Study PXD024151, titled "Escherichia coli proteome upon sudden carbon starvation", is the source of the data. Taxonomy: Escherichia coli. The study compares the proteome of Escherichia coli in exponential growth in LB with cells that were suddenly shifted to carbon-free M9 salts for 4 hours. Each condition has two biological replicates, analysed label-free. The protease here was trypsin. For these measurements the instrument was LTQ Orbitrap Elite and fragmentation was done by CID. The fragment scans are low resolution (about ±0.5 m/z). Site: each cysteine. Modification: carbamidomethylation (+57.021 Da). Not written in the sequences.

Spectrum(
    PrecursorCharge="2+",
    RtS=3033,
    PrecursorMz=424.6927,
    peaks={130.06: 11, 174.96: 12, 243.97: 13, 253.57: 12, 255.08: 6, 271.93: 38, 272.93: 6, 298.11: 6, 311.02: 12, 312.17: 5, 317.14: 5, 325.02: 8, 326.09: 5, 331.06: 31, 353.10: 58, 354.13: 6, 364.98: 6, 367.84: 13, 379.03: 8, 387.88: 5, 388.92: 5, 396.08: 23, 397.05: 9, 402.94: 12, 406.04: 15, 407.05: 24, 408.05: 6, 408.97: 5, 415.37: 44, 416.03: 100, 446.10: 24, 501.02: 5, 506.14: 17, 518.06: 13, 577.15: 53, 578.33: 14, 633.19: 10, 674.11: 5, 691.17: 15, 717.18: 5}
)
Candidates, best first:
- ENSDDIR: likely
Observed mass: 847.371 Da
Explained peaks: y1 (174.96), y3 (402.94), y4 (518.06), b2 (243.97), b3 (331.06), b4 (446.10), b6 (674.11), y4-NH3 (501.02), precursor-H2O^2+ (416.03)